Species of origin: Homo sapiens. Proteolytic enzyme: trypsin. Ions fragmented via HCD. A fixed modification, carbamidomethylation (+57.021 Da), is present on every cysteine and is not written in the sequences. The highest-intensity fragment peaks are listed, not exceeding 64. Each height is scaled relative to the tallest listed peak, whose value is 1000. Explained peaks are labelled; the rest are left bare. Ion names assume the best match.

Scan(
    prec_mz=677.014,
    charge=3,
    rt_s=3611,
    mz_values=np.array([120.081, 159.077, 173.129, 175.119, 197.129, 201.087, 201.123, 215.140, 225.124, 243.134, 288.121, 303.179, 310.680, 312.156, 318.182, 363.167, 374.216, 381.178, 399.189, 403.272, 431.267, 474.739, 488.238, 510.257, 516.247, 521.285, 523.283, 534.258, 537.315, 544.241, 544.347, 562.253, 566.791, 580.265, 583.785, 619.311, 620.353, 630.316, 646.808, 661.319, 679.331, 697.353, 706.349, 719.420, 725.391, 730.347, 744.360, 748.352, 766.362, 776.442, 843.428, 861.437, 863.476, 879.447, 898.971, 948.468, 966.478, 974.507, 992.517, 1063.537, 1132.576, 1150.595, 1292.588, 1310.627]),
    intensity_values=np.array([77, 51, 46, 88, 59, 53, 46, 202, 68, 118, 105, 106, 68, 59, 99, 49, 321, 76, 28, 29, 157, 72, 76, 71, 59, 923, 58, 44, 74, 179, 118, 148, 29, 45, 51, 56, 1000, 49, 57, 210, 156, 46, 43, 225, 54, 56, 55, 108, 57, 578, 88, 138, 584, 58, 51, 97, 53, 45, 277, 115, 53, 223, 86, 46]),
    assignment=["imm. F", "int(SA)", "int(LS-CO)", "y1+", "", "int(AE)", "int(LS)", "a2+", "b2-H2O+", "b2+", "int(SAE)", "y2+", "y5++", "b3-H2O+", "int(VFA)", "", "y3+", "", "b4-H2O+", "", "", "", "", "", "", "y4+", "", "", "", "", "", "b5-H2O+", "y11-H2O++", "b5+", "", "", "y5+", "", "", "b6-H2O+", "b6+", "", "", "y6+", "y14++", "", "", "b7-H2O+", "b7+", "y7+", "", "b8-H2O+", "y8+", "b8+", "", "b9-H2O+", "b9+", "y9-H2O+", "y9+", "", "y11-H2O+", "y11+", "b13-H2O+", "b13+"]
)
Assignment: ELSSYVSISAESGVVFAQR
How sure: confident
Mods: none; Molecular formula: C89H141N23O31; Theoretical neutral mass: 2028.0164 Da; Explained intensity: 79%; Protein: Protocadherin gamma-B4 (PCDHGB4, Q9UN71); Location: 498-516